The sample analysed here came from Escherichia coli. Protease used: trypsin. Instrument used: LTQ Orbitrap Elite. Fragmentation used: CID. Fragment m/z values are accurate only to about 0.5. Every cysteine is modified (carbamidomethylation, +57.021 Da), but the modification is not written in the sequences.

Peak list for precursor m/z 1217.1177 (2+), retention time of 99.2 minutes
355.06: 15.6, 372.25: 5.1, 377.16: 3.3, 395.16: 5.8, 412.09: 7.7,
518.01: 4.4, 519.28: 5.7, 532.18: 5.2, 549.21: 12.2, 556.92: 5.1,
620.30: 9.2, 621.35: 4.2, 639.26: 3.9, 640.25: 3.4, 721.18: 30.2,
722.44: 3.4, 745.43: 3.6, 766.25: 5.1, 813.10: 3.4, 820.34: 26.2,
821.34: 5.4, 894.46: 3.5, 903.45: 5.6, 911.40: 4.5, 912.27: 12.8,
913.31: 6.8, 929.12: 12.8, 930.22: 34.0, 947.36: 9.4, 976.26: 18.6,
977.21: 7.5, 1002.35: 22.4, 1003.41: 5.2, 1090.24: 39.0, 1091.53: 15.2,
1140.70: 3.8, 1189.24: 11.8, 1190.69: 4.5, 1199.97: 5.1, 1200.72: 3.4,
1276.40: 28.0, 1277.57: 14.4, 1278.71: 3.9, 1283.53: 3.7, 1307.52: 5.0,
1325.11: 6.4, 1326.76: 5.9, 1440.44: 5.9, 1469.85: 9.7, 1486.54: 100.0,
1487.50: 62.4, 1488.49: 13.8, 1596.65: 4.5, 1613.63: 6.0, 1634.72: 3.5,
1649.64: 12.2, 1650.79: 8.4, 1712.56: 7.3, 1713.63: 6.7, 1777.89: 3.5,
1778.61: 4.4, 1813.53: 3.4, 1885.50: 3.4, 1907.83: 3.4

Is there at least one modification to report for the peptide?
Modifications to report: none.

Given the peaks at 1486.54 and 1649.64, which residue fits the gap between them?
They sit 163.10 apart, and that matches tyrosine (Y) (residue mass 163.06).

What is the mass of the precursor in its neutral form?
From (m/z − 1.00728) × 2 we get 2432.221 Da.

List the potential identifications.
  QVTTPEQYPLSVNGVVTACNQK [secure, 99%]

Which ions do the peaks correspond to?
412.09 (b4-H2O); 549.21 (y4); 620.30 (y5); 621.35 (y5 M+1); 639.26 (b6-NH3); 721.18 (y6); 766.25 (b7-H2O); 820.34 (y7); 821.34 (y7 M+1); 929.12 (b8-H2O); 930.22 (b8-NH3); 947.36 (b8); 976.26 (y9); 977.21 (y9 M+1); 1002.35 (y18^2); 1090.24 (y10); 1189.24 (y11); 1276.40 (y12); 1277.57 (y12 M+1); 1440.44 (b13-NH3); 1486.54 (y14); 1487.50 (y14 M+1); 1596.65 (b15-NH3); 1613.63 (b15); 1649.64 (y15); 1650.79 (y15 M+1); 1712.56 (b16); 1713.63 (b16 M+1); 1777.89 (y16)

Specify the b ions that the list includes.
b8, b15 and b16.

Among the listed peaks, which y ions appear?
y4, y5, y6, y7, y9, y10, y11, y12, y14, y15, y16 and y18.